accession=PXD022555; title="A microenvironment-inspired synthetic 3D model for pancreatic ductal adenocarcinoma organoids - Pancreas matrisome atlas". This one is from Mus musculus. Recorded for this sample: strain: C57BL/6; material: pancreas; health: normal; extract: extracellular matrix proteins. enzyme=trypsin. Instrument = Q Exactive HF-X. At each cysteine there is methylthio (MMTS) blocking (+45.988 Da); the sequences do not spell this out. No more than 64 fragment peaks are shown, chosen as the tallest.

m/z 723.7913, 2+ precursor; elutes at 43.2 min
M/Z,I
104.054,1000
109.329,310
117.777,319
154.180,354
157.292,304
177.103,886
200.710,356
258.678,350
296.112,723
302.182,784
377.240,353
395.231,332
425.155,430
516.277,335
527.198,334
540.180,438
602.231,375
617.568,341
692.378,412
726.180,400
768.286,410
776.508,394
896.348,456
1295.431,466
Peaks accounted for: 296.11 [y2 +CK], 425.16 [y3 +E], 540.18 [y4 +D], 768.29 [y6 +DI], 896.35 [y8 +GA], 177.10 [a2], 104.05 [immonium M]
First choice: GFMTNGADIDECK (0.90)
Modifications: only the fixed ones
Molecular formula: C58H91N15O22S3
Monoisotopic mass: 1445.5625 Da
Error: +3.8 ppm
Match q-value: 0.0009
Protein: Fibrillin-1 (Fbn1, Q61554)
Residues: 2397-2409
Protein's organism: Mus musculus
Order not fixed by the main ion series: G1-N5, G6-A7, D8-I9, C12-K13